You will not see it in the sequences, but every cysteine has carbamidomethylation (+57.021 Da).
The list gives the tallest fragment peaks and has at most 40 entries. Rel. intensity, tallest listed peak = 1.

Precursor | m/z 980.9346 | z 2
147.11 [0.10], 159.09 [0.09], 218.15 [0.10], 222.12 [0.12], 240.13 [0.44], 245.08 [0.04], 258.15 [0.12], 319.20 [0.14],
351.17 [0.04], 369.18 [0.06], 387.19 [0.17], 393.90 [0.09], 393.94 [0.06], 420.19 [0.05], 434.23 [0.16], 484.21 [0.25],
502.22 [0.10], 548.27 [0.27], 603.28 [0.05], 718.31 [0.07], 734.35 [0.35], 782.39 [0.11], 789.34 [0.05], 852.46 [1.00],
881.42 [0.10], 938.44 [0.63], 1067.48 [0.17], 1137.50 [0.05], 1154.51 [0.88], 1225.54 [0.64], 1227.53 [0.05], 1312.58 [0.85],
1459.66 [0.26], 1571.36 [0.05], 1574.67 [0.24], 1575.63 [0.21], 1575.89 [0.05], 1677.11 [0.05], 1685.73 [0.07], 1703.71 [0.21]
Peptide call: EKEDFSASEGFWNDTAK
Estimated confidence: 0.99
Other candidates: -
Modifications: none | Theoretical neutral mass: 1959.8487 Da | Precursor mass error: +3.1 ppm | Intensity explained: 77% | Cleavages seen: 15 of 16 | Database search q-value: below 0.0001 | Protein: Peptide chain release factor 2 (prfB, A0AAE6ITZ0) | Measured neutral mass: 1959.855 Da
Assignments:
147.11,y1
159.09,imm W
218.15,y2
240.13,b2-H2O
245.08,int ED
258.15,b2
319.20,y3
369.18,b3-H2O
387.19,b3
434.23,y4
484.21,b4-H2O
502.22,b4
548.27,y5
718.31,b6-H2O
734.35,y6
789.34,b7-H2O
881.42,y7
938.44,y8
1067.48,y9
1137.50,y10-NH3
1154.51,y10
1225.54,y11
1227.53,b11
1312.58,y12
1459.66,y13
1574.67,y14
1703.71,y15

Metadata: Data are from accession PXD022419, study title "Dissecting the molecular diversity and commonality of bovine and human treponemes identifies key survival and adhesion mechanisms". Experimental condition: organism: Treponema phagedenis; material: cell pellet. Peptides were generated by digestion with trypsin. The experiment used Q Exactive as its mass spectrometer.